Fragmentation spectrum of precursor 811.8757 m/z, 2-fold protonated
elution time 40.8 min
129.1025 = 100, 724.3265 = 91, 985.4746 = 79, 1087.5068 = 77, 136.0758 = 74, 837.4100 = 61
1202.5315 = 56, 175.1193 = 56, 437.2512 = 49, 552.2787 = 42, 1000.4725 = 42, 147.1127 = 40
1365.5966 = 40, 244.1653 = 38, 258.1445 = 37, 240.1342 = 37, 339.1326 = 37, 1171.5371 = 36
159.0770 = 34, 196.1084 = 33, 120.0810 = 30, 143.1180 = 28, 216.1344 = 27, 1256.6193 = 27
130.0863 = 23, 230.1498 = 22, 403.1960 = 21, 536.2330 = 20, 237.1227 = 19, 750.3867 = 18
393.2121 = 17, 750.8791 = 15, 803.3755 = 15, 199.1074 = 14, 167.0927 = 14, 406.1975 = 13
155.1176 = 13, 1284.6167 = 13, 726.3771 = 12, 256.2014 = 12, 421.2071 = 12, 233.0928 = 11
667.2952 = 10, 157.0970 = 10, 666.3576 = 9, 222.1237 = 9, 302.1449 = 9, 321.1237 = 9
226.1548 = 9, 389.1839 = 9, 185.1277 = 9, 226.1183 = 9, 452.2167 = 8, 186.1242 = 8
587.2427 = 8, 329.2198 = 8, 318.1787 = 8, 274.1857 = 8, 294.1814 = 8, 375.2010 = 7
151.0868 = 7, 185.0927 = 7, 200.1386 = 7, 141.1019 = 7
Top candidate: (+27.99)-KTYDSYLGDDYVR, fairly confident
Mods: formylation on the N-terminus
Precursor mass error: +6.7 ppm
Intensity explained: 53%
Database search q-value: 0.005
Neutral mass: 1621.737 Da
Peak labels:
129.10	a1
136.08	imm Y
157.10	b1
175.12	y1
230.15	a2
240.13	b2-H2O
258.14	b2
274.19	y2
393.21	a3
403.20	b3-H2O
421.21	b3
437.25	y3
536.23	b4
552.28	y4
724.33	y6
837.41	y7
1000.47	y8
1087.51	y9
1202.53	y10
1365.60	y11

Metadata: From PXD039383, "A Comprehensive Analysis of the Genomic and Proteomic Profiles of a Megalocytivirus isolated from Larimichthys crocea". The sample was obtained from Megalocytivirus sp. Recorded for this sample: strain: FD201807; material: supernatant of virus-infected cells; genome: OQ475017. The digesting enzyme was trypsin. Spectra from Q Exactive HF, fragmentation method HCD.